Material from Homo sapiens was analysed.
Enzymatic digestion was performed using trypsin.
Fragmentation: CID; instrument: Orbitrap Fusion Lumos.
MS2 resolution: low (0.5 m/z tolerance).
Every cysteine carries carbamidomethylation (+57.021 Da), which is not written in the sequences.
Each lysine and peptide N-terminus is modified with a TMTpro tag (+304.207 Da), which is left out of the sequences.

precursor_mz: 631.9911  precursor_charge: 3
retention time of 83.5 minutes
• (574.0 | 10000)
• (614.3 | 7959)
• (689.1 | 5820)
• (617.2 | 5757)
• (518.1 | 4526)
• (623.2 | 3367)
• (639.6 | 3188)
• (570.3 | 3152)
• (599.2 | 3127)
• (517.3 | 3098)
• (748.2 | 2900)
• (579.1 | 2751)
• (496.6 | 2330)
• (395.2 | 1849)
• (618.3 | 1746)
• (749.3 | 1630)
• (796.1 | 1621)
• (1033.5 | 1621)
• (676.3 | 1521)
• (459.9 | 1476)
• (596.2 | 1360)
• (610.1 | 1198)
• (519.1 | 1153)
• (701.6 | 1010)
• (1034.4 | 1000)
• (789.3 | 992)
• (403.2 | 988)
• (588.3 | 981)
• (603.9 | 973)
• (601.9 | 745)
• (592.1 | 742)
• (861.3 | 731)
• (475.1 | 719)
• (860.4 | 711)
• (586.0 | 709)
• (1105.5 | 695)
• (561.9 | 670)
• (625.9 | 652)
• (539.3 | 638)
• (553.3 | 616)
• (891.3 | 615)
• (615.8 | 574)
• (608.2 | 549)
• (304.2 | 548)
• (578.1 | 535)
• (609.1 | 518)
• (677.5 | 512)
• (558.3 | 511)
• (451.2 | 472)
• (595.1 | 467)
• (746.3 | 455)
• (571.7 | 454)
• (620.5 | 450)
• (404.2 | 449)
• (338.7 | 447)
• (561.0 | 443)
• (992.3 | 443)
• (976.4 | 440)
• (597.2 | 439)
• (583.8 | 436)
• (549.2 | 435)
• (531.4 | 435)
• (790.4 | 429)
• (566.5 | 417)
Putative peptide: QNEIEDLMVDVER (high, 99%)
Mods: only the fixed ones
Formula: C73[13C]7H133N19[15N]2O29S
Explained intensity: 57%
Bonds covered: 10 of 12
Observed mass: 1892.951 Da
Peptide ends: one end was not made by the enzyme
Order not fixed by the main ion series: Q1-E3
What each peak is:
  304.2 y2
  403.2 y3
  518.1 y4
  617.2 y5
  748.2 y6
  861.3 y7
  976.4 y8
  1105.5 y9
  553.3 y9 2+
  610.1 y10 2+
  676.3 b3
  789.3 b4
  395.2 b4 2+
  459.9 b5 2+
  1033.5 b6
  517.3 b6 2+
  574.0 b7 2+
  639.6 b8 2+
  689.1 b9 2+
  746.3 b10 2+
  796.1 b11 2+
  860.4 b12 2+
  618.3 y5 M+1
  677.5 b3 M+1
  749.3 y6 M+1
  790.4 b4 M+1
  1034.4 b6 M+1